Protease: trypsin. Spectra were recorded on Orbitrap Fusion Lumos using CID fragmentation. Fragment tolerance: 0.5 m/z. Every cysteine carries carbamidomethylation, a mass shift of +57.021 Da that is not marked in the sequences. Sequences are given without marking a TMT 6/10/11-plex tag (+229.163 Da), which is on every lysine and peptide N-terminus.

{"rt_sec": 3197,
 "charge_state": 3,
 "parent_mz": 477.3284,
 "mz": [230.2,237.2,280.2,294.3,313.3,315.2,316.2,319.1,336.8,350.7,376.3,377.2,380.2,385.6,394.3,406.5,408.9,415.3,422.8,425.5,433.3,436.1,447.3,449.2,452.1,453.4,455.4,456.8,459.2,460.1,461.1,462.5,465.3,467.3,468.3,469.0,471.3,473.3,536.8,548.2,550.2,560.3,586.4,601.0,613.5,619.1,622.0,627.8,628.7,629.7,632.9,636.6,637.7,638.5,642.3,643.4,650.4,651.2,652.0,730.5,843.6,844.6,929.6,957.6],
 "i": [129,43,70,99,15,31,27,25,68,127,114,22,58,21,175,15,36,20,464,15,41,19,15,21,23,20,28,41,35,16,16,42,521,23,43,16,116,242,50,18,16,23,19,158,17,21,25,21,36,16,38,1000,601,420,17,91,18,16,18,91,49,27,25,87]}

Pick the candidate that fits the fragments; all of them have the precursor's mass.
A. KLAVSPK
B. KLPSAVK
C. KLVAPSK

Best fit: A
For the b and y ions, the match counts are 12 for A, 6 for B and 10 for C.

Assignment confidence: strong, 85%
Matched peaks: 237.2 -> y(2)++ | 294.3 -> b(1)++ | 350.7 -> b(2)++ | 376.3 -> y(1) | 377.2 -> y(1) 13C | 422.8 -> y(6)++ | 471.3 -> prec-H2O+++ | 473.3 -> y(2) | 560.3 -> y(3) | 730.5 -> y(5) | 843.6 -> y(6) | 844.6 -> y(6) 13C | 957.6 -> b(5)